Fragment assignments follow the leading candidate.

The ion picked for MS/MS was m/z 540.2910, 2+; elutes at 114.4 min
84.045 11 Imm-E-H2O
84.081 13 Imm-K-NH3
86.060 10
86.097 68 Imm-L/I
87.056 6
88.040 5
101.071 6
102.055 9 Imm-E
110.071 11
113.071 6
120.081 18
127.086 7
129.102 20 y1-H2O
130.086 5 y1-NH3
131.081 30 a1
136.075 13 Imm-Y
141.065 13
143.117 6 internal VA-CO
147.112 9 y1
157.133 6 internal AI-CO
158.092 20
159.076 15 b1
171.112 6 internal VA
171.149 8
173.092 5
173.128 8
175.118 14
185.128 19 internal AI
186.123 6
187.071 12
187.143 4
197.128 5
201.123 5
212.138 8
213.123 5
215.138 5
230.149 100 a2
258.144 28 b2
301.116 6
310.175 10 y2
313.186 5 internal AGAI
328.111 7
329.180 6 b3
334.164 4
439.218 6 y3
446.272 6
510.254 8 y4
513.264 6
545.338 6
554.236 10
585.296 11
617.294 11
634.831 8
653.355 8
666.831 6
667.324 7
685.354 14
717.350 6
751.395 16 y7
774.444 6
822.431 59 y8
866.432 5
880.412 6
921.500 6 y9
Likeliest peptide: (+57.02)-TVAGAIAEYK
Certainty: leaning

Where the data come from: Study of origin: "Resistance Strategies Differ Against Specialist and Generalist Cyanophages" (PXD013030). Sample conditions: organism: Synechococcus; treatment: cyanophage infection. The enzyme used for digestion was trypsin. MS2 spectra: HCD, acquired on Q Exactive.